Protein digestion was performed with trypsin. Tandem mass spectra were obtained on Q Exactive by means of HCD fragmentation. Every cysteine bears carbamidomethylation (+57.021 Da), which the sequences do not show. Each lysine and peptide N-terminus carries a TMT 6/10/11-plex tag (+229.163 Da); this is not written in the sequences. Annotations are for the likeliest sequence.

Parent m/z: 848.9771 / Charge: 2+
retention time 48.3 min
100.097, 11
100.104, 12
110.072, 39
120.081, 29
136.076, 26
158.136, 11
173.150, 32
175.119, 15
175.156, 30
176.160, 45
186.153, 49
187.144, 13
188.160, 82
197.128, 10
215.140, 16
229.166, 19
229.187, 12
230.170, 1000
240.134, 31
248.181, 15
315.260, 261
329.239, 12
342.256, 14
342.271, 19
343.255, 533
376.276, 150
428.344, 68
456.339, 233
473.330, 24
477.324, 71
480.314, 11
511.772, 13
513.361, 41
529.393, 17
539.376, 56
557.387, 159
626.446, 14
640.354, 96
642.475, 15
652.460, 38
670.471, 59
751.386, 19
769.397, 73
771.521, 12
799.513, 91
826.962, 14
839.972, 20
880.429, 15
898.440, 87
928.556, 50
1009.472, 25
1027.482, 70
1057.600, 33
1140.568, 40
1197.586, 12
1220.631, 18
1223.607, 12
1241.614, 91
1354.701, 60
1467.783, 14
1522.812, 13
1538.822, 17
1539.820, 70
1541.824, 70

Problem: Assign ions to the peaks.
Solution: 376.276 [y1+], 477.324 [y2+], 640.354 [y3+], 769.397 [y4+], 898.440 [y5+], 1027.482 [y6+], 1140.568 [y7+], 1241.614 [y8+], 1354.701 [y9+], 343.255 [b1+], 456.339 [b2+], 557.387 [b3+], 670.471 [b4+], 799.513 [b5+], 928.556 [b6+], 1057.600 [b7+], 1220.631 [b8+], 751.386 [y4-H2O+], 880.429 [y5-H2O+], 1009.472 [y6-H2O+], 1223.607 [y8-H2O+], 539.376 [b3-H2O+], 652.460 [b4-H2O+], 315.260 [a1+], 428.344 [a2+], 529.393 [a3+], 642.475 [a4+], 771.521 [a5+], 839.972 [p-H2O++], 187.144 [int IT-CO], 197.128 [int IT-H2O], 215.140 [int IT], 230.170 [intact tag]

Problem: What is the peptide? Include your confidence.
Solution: LITLEEEM(+31.99)TK
Chance of being right: 90%

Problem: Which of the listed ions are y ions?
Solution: y1, y2, y3, y4, y5, y6, y7, y8 and y9.

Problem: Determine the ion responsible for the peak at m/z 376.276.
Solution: At m/z 376.276 the ion is y1+, which denotes the last residue (K), charge 1+.

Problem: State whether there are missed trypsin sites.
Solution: No.